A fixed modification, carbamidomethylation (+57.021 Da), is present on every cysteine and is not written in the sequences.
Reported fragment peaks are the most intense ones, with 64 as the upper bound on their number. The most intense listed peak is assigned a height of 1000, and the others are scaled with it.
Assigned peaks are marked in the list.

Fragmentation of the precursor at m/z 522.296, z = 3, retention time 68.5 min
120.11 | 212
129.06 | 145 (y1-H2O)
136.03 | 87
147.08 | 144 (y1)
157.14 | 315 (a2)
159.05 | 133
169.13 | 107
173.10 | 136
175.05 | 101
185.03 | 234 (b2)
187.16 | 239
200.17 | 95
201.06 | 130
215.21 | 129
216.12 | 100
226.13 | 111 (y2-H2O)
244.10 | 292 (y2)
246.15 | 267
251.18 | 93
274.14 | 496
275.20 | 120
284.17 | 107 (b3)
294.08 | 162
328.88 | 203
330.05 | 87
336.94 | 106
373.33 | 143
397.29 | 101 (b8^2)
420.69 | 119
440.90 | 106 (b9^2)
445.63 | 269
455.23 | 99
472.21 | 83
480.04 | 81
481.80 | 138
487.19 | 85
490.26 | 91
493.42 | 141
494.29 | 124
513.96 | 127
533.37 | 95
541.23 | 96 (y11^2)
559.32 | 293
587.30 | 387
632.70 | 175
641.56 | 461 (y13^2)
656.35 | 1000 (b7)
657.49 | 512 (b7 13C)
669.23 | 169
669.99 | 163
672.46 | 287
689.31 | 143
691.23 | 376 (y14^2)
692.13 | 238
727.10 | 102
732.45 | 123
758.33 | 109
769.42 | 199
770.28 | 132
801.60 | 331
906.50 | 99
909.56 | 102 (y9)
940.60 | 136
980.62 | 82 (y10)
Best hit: SPVSLTAHSLIGASPK
Posterior probability: 99%
Mods: none | Molecular formula: C69H117N19O22 | Monoisotopic mass: 1563.8621 Da | Intensity explained: 35% | Cleavages seen: 9 of 15 | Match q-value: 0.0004 | Precursor neutral mass: 1563.866 Da

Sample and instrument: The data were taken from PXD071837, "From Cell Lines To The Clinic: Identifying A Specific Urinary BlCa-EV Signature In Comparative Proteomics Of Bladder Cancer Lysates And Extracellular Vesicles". Taxonomy: Homo sapiens. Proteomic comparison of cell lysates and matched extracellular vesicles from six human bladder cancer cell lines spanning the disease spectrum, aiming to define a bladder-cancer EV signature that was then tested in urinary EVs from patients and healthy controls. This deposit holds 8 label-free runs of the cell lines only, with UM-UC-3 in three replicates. For digestion, trypsin was used. MS/MS on Orbitrap Eclipse, fragmentation by HCD. Fragment m/z values are accurate only to about 0.5.